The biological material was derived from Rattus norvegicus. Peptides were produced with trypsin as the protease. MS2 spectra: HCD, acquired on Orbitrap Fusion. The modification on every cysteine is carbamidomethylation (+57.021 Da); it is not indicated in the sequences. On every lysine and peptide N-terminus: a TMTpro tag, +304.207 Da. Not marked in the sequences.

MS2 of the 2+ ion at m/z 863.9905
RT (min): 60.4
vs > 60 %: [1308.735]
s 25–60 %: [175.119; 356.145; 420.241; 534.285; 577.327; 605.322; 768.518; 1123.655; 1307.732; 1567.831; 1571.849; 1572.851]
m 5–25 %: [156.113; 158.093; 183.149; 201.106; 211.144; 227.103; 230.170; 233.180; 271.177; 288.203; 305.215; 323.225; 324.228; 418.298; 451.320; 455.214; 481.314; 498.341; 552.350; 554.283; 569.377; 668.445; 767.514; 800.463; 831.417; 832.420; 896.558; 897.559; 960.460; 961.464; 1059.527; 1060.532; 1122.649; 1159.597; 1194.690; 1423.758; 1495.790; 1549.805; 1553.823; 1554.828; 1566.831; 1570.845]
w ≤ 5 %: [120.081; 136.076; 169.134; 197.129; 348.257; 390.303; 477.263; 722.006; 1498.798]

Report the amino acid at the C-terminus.
R (arginine).

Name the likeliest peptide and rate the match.
DGGAPEEVVAPLLR [high, 99%]

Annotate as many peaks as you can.
158.093: y1-NH3
175.119: y1
271.177: y2-NH3
288.203: y2
305.215: tag ion
324.228: internal PLL
356.145: internal PEE
420.241: b1
455.214: internal PEEV
477.263: b2
481.314: y4-NH3
498.341: y4
534.285: b3
552.350: y5-NH3
554.283: internal PEEVV
569.377: y5
577.327: a4
605.322: b4
668.445: y6
767.514: y7
831.417: b6
896.558: y8
960.460: b7
961.464: b7 isotope
1059.527: b8
1122.649: y10
1307.732: y13